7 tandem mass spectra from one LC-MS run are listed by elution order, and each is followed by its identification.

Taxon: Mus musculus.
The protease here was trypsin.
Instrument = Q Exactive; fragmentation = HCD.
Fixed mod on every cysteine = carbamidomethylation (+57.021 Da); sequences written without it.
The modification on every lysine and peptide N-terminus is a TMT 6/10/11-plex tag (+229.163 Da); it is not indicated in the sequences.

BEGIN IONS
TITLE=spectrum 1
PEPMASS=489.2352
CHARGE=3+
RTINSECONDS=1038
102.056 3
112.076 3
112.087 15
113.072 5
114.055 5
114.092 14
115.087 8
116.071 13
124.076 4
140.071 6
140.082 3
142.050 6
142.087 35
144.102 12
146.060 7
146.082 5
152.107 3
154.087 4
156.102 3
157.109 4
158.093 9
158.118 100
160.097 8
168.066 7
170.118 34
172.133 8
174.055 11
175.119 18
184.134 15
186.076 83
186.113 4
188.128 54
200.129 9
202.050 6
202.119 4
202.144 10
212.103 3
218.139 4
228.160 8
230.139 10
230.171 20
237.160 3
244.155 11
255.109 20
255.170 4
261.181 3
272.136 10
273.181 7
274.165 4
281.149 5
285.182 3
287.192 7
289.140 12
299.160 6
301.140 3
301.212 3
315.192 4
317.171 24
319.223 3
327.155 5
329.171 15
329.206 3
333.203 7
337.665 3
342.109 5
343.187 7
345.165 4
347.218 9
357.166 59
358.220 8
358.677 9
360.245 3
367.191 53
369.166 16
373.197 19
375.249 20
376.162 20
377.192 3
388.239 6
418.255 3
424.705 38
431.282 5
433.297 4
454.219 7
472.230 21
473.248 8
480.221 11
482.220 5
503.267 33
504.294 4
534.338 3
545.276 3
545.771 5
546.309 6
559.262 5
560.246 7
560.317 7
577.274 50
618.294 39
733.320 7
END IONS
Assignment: GTDDDRPSW[Dioxidation]R
Certainty: 90%
Competing matches: none in contention
Formula: C57[13C]4H93N18[15N]O23
Calculated monoisotopic mass: 1464.6796 Da
Fragment ions: 112.087 imm R-17 | 157.109 y1-18 | 158.093 y1-17 | 175.119 y1 | 230.171 whole tag | 287.192 b1 | 289.140 y4(2+) | 358.677 y5-17(2+) | 360.245 a2 | 367.191 y5(2+) | 376.162 y2-17 | 388.239 b2 | 424.705 y6(2+) | 480.221 y3 | 482.220 y7(2+) | 503.267 b3 | 559.262 y4-18 | 560.246 y4-17 | 577.274 y4 | 618.294 b4 | 733.320 b5

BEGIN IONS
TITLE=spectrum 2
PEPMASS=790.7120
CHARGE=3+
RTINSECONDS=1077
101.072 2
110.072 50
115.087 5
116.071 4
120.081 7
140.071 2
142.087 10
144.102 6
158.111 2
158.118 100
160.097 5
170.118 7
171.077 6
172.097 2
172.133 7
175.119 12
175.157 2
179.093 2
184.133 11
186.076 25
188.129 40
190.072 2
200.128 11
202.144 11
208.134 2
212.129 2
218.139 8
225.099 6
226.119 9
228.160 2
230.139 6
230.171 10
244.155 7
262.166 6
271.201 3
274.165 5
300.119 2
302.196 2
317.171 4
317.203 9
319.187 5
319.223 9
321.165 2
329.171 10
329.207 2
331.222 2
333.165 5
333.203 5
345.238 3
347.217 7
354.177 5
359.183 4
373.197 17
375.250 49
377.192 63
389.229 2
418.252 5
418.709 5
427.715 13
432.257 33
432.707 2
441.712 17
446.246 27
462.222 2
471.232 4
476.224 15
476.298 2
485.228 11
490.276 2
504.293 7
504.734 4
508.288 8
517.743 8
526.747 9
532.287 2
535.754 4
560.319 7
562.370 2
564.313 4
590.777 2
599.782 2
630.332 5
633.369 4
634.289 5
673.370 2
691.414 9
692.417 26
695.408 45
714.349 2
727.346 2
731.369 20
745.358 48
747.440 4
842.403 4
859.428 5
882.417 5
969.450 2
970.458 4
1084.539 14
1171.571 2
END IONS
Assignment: SEPSDHSTQSPQQPSN[Deamidated]GSLR with an M+1 precursor
Certainty: 90%
Competing matches: none in contention
Formula: C93[13C]4H154N29[15N]O39
Calculated monoisotopic mass: 2368.1094 Da
Fragment ions: 101.072 imm Q | 110.072 imm H | 175.119 y1 | 230.171 whole tag | 300.119 int. PSD | 317.203 b1 | 354.177 int. PQQ | 418.252 a2 | 432.257 y4 | 432.707 b6-18(2+) | 441.712 b6(2+) | 446.246 b2 | 476.224 b7-18(2+) | 485.228 b7(2+) | 526.747 b8-18(2+) | 535.754 b8(2+) | 590.777 b9-18(2+) | 599.782 b9(2+) | 630.332 b4 | 634.289 b10-18(2+) | 714.349 y7-17 | 727.346 b5-18 | 731.369 y7 | 745.358 b5 | 842.403 y8-17 | 859.428 y8 | 882.417 b6 | 969.450 b7 | 970.458 y9-17 | 1084.539 y10 | 1171.571 y11

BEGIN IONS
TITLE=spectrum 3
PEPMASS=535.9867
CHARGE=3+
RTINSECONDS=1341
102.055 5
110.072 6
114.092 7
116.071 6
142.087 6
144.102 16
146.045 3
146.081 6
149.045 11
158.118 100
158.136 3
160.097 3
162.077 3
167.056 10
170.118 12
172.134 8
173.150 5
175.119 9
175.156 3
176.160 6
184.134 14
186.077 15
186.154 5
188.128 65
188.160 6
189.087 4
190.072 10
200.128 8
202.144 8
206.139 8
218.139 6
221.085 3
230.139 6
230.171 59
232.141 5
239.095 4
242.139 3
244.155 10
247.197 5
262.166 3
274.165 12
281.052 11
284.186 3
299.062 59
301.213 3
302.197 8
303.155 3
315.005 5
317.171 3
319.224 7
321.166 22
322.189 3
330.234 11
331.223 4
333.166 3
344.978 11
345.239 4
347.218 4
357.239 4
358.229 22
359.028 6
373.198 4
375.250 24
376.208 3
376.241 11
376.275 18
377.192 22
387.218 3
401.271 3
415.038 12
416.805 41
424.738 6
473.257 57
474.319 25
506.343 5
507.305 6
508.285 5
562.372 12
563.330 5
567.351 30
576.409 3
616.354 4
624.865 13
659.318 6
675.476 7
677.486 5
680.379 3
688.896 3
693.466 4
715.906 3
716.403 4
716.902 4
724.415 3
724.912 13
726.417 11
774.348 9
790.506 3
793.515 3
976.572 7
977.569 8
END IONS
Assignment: QN[Deamidated]ADDVKK
Certainty: 95%
Competing matches: none in contention
Formula: C61[13C]12H123N14[15N]3O22
Calculated monoisotopic mass: 1604.9342 Da
Fragment ions: 230.171 whole tag | 330.234 a1 | 358.229 b1 | 376.275 y1 | 416.805 y3(2+) | 473.257 b2 | 474.319 y4(2+) | 567.351 y6(2+) | 616.354 y7-17(2+) | 624.865 y7(2+) | 659.318 b4 | 774.348 b5

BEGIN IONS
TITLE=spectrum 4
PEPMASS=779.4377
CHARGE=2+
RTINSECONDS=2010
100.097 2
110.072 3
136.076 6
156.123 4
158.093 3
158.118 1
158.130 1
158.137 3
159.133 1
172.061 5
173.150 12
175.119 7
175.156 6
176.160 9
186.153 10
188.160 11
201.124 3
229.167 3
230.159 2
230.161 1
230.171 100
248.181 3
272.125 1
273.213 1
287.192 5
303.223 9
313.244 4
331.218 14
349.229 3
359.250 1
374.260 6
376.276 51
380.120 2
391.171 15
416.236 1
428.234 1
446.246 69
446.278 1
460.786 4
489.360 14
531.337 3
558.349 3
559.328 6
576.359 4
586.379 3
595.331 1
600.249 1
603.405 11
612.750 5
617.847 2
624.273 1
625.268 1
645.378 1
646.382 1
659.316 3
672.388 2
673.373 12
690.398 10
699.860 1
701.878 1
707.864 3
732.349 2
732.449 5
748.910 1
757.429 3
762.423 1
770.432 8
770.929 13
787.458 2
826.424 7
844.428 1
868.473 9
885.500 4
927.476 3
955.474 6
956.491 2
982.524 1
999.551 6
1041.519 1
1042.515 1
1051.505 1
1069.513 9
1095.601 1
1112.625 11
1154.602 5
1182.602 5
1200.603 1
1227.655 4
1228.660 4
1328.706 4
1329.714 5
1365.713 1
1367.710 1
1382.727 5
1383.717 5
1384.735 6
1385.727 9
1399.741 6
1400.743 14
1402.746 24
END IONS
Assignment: TDLNH[Oxidation]ENLK
Certainty: 90%
Competing matches: none in contention
Formula: C61[13C]8H114N16[15N]2O22
Calculated monoisotopic mass: 1556.8564 Da
Fragment ions: 110.072 imm H | 230.171 whole tag | 303.223 a1 | 331.218 b1 | 359.250 y1-17 | 376.276 y1 | 428.234 b2-18 | 446.246 b2 | 489.360 y2 | 531.337 a3 | 559.328 b3 | 586.379 y3-17 | 603.405 y3 | 645.378 a4 | 673.373 b4 | 732.449 y4 | 770.432 parent-18(2+) | 770.929 parent-17(2+) | 826.424 b5 | 868.473 y5-17 | 885.500 y5 | 927.476 a6 | 955.474 b6 | 982.524 y6-17 | 999.551 y6 | 1041.519 a7 | 1042.515 a7 isotope | 1051.505 b7-18 | 1069.513 b7 | 1095.601 y7-17 | 1112.625 y7 | 1154.602 a8 | 1182.602 b8 | 1227.655 y8 | 1228.660 y8 isotope

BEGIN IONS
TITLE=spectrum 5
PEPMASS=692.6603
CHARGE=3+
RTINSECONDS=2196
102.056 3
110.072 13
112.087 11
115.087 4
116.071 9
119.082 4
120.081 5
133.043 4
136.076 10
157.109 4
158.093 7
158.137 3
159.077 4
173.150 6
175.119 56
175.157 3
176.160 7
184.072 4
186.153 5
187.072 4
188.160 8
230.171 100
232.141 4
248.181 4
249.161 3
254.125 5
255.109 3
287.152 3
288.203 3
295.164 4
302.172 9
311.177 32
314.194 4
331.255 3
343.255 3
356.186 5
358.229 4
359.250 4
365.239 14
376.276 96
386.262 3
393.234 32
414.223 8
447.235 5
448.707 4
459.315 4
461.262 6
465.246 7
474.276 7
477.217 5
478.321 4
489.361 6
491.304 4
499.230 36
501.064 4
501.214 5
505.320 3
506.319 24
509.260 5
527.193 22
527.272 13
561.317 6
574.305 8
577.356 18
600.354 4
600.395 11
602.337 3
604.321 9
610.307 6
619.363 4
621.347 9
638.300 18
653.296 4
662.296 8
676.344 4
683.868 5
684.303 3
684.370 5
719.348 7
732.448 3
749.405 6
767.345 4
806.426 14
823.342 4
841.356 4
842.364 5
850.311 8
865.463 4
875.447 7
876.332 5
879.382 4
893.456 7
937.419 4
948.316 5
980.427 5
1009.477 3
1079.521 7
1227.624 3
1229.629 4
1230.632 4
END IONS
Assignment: YLADGGSADTCDE[Methyl]FRR
Certainty: 90%
Competing matches: none in contention
Formula: C84[13C]4H135N24[15N]O31S
Calculated monoisotopic mass: 2074.9581 Da
Fragment ions: 112.087 imm R-17 | 120.081 imm F | 133.043 imm C(cam) | 136.076 imm Y | 157.109 y1-18 | 158.093 y1-17 | 175.119 y1 | 230.171 whole tag | 302.172 y4-18(2+) | 311.177 y4(2+) | 314.194 y2-17 | 365.239 a1 | 393.234 b1 | 447.235 int. E[Methyl]FR | 448.707 y6(2+) | 461.262 y3-17 | 478.321 a2 | 499.230 y7(2+) | 506.319 b2 | 577.356 b3 | 604.321 y4-17 | 621.347 y4 | 719.348 y5-17 | 749.405 b5 | 806.426 b6 | 865.463 a7 | 875.447 b7-18 | 879.382 y6-17 | 893.456 b7 | 980.427 y7-17 | 1079.521 b9

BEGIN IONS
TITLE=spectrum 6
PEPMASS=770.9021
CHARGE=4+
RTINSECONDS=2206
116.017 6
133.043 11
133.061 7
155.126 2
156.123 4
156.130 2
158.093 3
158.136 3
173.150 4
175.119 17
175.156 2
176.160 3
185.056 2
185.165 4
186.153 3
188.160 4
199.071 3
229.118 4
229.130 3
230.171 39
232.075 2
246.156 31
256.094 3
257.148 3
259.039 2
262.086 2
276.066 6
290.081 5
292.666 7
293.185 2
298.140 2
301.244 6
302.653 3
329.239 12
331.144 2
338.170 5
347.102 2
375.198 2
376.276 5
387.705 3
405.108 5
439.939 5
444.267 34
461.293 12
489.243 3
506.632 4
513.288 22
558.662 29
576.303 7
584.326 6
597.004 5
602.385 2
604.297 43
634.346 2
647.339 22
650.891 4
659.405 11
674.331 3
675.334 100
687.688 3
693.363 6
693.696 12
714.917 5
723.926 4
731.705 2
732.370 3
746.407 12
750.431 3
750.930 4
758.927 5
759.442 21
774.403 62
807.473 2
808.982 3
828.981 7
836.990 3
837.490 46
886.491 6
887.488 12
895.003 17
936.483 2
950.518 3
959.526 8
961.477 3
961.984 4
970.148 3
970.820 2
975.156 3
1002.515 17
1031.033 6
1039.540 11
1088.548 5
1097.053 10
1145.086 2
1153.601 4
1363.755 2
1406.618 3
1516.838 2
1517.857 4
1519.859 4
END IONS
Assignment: VDCAVLDCEDGVAENKKNEAR with an M+1 precursor
Certainty: 99%
Competing matches: none in contention
Formula: C119[13C]12H218N33[15N]3O44S2
Calculated monoisotopic mass: 3078.5683 Da
Fragment ions: 133.043 imm C(cam) | 158.093 y1-17 | 175.119 y1 | 229.118 int. LD | 229.130 y2-17 | 230.171 whole tag | 232.075 int. CA | 246.156 y2 | 262.086 int. CE-28 | 276.066 int. DC | 290.081 int. CE | 301.244 a1 | 329.239 b1 | 331.144 int. CAV | 347.102 int. DCA | 375.198 y3 | 405.108 int. DCE | 439.939 y7(3+) | 444.267 b2 | 489.243 y4 | 506.632 y9(3+) | 558.662 y11(3+) | 576.303 a3 | 597.004 y12(3+) | 602.385 y6(2+) | 604.297 b3 | 647.339 a4 | 650.891 y7-17(2+) | 659.405 y7(2+) | 675.334 b4 | 693.363 y14(3+) | 693.696 y14(3+) isotope | 714.917 y8-18(2+) | 723.926 y8(2+) | 731.705 y15(3+) | 746.407 a5 | 750.930 y9-17(2+) | 759.442 y9(2+) | 774.403 b5 | 808.982 y10(2+) | 828.981 y11-17(2+) | 837.490 y11(2+) | 886.491 y12-17(2+) | 887.488 b6 | 895.003 y12(2+) | 950.518 y13-18(2+) | 959.526 y13(2+) | 1002.515 b7 | 1031.033 y14-17(2+) | 1039.540 y14(2+) | 1088.548 y15-17(2+) | 1097.053 y15(2+) | 1145.086 y16-17(2+) | 1153.601 y16(2+) | 1406.618 b10

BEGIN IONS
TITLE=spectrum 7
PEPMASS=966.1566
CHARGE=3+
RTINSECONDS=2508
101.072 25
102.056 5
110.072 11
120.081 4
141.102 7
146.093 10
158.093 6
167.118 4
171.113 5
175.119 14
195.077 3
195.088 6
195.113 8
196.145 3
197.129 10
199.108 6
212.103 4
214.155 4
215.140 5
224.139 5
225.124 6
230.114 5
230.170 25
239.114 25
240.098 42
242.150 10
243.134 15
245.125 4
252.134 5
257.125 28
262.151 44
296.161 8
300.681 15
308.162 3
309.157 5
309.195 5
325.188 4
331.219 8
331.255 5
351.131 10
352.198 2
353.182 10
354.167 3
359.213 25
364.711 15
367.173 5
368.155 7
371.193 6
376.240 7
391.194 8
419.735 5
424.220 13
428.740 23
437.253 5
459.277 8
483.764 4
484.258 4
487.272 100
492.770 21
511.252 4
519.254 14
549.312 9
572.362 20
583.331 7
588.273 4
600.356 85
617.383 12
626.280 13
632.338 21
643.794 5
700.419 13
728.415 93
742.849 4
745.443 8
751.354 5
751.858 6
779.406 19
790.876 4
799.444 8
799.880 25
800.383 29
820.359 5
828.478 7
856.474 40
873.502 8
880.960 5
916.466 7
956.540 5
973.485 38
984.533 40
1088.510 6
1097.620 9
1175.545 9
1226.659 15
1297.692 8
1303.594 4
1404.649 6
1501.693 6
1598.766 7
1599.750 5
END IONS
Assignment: EQLQQQLEAPPTQSDGHFLQESR with an M+1 precursor
Certainty: 99%
Competing matches: none in contention
Formula: C121[13C]4H196N35[15N]O43
Calculated monoisotopic mass: 2894.4362 Da
Fragment ions: 101.072 imm Q | 102.056 imm E | 110.072 imm H | 120.081 imm F | 158.093 y1-17 | 167.118 int. PP-28 | 171.113 int. PT-28 | 175.119 y1 | 195.088 int. GH | 195.113 int. PP | 199.108 int. PT | 212.103 int. TQ-18 | 214.155 int. QL-28 | 215.140 int. LE-28 | 225.124 int. LE-18 | 230.114 int. TQ | 230.170 whole tag | 242.150 int. QL | 243.134 int. LE | 245.125 y2-17 | 257.125 int. QQ | 262.151 y2 | 296.161 int. PPT | 308.162 y5-17(2+) | 331.219 a1 | 353.182 int. QLE-18 | 359.213 b1 | 371.193 int. QLE | 391.194 y3 | 424.220 int. PPTQ | 459.277 a2 | 487.272 b2 | 511.252 int. PPTQS | 519.254 y4 | 572.362 a3 | 583.331 b3-17 | 588.273 y10(2+) | 600.356 b3 | 626.280 int. PPTQSD | 632.338 y5 | 643.794 y11-17(2+) | 700.419 a4 | 728.415 b4 | 742.849 y13-17(2+) | 751.354 y13(2+) | 751.858 y13(2+) isotope | 779.406 y6 | 790.876 y14-18(2+) | 799.880 y14(2+) | 800.383 y14(2+) isotope | 828.478 a5 | 856.474 b5 | 916.466 y7 | 956.540 a6 | 973.485 y8 | 984.533 b6 | 1088.510 y9 | 1097.620 b7 | 1175.545 y10 | 1226.659 b8 | 1297.692 b9 | 1303.594 y11 | 1404.649 y12 | 1501.693 y13 | 1598.766 y14